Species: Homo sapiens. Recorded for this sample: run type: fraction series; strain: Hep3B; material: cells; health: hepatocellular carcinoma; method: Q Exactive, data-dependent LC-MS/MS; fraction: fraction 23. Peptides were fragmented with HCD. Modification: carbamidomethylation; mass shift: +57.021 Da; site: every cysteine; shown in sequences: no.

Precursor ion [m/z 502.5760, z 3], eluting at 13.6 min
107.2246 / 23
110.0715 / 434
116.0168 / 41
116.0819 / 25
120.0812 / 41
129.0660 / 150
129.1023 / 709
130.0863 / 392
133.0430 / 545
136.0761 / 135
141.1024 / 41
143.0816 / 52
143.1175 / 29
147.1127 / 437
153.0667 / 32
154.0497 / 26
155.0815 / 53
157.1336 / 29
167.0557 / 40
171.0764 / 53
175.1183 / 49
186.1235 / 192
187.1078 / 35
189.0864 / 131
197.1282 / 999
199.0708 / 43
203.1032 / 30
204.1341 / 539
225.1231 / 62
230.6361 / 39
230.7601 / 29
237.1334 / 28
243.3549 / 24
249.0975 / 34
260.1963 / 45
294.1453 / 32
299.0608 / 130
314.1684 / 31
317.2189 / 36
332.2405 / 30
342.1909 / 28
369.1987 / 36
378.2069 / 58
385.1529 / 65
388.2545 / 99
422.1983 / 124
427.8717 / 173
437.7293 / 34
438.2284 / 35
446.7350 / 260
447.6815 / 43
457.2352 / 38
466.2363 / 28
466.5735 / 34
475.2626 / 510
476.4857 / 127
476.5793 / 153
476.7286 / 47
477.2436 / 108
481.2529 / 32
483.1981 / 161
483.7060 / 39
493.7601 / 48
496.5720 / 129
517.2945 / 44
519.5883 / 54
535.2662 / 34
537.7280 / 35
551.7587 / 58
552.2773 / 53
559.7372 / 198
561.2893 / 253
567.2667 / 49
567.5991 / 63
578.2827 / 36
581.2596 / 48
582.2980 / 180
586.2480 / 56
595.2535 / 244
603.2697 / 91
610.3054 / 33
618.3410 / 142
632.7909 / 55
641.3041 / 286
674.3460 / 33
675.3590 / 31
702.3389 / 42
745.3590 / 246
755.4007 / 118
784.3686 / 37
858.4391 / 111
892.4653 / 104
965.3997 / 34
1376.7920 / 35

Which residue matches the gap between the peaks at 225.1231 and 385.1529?
Here the gap is 160.0298, a match for cysteine (C) with carbamidomethylation with its residue mass of 160.0306.

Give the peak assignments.
197.1282 [a2] | 129.1023 [y1-H2O] | 133.0430 [imm(C(cam))] | 204.1341 [y2] | 147.1127 [y1] | 110.0715 [imm(H)] | 130.0863 [y1-NH3] | 641.3041 [y11^2] | 446.7350 [y8^2] | 561.2893 [y10^2] | 595.2535 [b10^2] | 559.7372 [b9^2] | 186.1235 [y2-H2O] | 427.8717 [y11^3] | 618.3410 [y6] | 496.5720 [prec-H2O^3] | 755.4007 [y7] | 892.4653 [y8] | 388.2545 [y4] | 385.1529 [b3] | 225.1231 [b2] | 378.2069 [y7^2] | 586.2480 [b10-H2O^2] | 632.7909 [y11-NH3^2] | 552.2773 [y10-H2O^2] | 517.2945 [y5] | 369.1987 [y7-H2O^2] | 317.2189 [y3] | 187.1078 [y2-NH3] | 438.2284 [y8-NH3^2] | 437.7293 [y8-H2O^2] | 314.1684 [int(EAI)]

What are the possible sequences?
[Gln->pyro-Glu]-QICTQHHTEAIGK
Confidence: near certain, 99%
Alternative assignments: nothing close